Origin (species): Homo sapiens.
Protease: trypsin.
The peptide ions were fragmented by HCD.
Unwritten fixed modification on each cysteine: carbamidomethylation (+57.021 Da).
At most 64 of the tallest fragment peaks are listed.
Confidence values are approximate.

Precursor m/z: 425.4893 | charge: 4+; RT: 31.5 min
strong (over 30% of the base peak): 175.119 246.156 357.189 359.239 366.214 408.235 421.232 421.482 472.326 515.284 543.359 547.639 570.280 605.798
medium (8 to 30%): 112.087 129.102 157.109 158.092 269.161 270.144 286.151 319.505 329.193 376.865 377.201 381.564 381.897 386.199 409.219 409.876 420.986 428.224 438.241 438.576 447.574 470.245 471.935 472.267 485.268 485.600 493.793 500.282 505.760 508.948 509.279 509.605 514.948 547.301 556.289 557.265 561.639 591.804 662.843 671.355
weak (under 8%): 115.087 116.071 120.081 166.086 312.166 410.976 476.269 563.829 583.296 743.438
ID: REAAERSRAEALLAR (near certain)
PTMs: none
Precursor error: -0.2 ppm
Explained intensity: 62%
Protein match: Leukocyte receptor cluster member 1 (LENG1, Q96BZ8)
Residues: 206-220
Taxon: Homo sapiens
Observed mass: 1697.928 Da
Ions assigned: y1 175.12, y2 246.16, y3 359.24, y4 472.33, y5 543.36, y7 743.44, y9^2 493.79, y10^3 381.56, y13^3 471.94, y14^3 514.95, b2 286.15, b3 357.19, b4 428.22, b5 557.27, b8^3 319.51, b10^3 386.20, b11^3 409.88, b12^3 447.57, b13^3 485.27, b14^3 508.95, y1-18 157.11, y1-17 158.09, b8-17^2 470.25, b9-17^2 505.76, b10-17^2 570.28, b11-17^2 605.80, a3 329.19, prec-18^4 420.99, prec-17^4 421.23, imm(R-17) 112.09, y10^3 iso1 381.90, y13^3 iso1 472.27, b13^3 iso1 485.60, y14^3 iso1 515.28